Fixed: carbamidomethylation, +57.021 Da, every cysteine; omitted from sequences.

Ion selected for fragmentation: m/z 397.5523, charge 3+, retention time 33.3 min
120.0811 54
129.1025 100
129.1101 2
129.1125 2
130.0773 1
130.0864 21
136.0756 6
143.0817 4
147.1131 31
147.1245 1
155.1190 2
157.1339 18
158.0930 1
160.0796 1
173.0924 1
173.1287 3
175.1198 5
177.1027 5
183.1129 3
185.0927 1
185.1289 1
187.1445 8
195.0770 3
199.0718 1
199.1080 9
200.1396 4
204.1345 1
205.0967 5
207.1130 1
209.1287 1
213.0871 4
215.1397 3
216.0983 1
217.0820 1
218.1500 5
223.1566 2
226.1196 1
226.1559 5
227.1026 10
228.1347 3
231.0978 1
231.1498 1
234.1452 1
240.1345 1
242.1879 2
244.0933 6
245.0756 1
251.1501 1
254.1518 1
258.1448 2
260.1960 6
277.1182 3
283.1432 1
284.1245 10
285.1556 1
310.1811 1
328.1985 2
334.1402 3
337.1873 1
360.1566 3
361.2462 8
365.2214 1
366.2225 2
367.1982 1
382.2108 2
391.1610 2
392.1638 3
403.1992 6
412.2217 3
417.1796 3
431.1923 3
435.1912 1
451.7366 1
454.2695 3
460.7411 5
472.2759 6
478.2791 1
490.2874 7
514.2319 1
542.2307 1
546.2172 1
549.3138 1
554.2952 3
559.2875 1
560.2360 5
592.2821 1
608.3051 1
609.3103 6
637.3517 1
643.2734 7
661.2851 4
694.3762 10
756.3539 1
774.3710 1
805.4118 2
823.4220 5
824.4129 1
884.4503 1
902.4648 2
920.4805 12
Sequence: AAKPEGFETIK
How sure: 0.99
Alternative assignments: nothing close
Modifications: none; Formula: C54H87N13O17; Monoisotopic mass: 1189.6343 Da; Error: +0.7 ppm; Cleavages seen: 9 of 10; Protein: Pyruvate-ferredoxin oxidoreductase (TDE_2198, Q73KL9); Protein positions: 715-725; Protein's organism: Treponema denticola; Observed mass: 1189.635 Da; Stretches of unproven order: none
Peak identities:
immonium F 120.0811
y1-H2O 129.1025
y1-NH3 130.0864
b2 143.0817
y1 147.1131
b5-H2O^2 240.1345
y2-H2O 242.1879
b3-NH3 254.1518
y2 260.1960
int(PEG) 284.1245
y5-H2O^2 310.1811
int(EGF) 334.1402
y3 361.2462
int(KPEG) 412.2217
int(PEGF) 431.1923
int(GFET) 435.1912
y8-H2O^2 451.7366
y8^2 460.7411
y4-H2O 472.2759
y4 490.2874
b6 554.2952
int(PEGFE) 560.2360
y5 637.3517
int(PEGFET) 661.2851
y6 694.3762
y7-H2O 805.4118
y7 823.4220
y8-H2O 902.4648
y8 920.4805

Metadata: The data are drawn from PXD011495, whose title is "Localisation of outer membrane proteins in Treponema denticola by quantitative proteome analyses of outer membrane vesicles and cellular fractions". The sample under study is from Treponema denticola ATCC 35405. Experimental condition: strain: ATCC 35405. The sample was digested using trypsin. Instrument and fragmentation method: Q Exactive, HCD.